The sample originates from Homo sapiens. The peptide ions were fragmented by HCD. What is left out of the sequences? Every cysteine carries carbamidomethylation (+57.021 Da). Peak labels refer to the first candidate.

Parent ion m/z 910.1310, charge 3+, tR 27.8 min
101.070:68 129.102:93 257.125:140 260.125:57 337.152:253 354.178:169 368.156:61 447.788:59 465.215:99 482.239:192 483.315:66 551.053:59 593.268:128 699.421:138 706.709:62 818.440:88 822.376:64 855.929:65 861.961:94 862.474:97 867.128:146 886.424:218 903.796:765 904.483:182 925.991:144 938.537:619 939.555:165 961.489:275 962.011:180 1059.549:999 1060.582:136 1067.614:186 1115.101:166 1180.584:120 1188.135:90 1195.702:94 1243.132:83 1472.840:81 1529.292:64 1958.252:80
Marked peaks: 699.421 y(6), 938.537 y(9), 1067.614 y(10), 1195.702 y(11), 818.440 y(15)^2+, 861.961 y(16)^2+, 925.991 y(17)^2+, 961.489 y(18)^2+, 1059.549 y(20)^2+, 354.178 b(3), 482.239 b(4), 1243.132 y(23)-NH3^2+, 337.152 b(3)-NH3, 465.215 b(4)-NH3, 593.268 b(5)-NH3, 886.424 b(16)-H2O^2+, 101.070 a(1), 903.796 precursor-H2O^3+, 257.125 QQ internal
First choice: QPQQQPVAQSYGGYKEPAAPVSIQR with an M+1 precursor, probability 85%
PTMs: none; Molecular formula: C120H187N35O38; Calculated monoisotopic mass: 2726.3776 Da; Bond coverage: 11 of 24; Species: Homo sapiens; Neutral mass: 2727.371 Da (M+1 peak)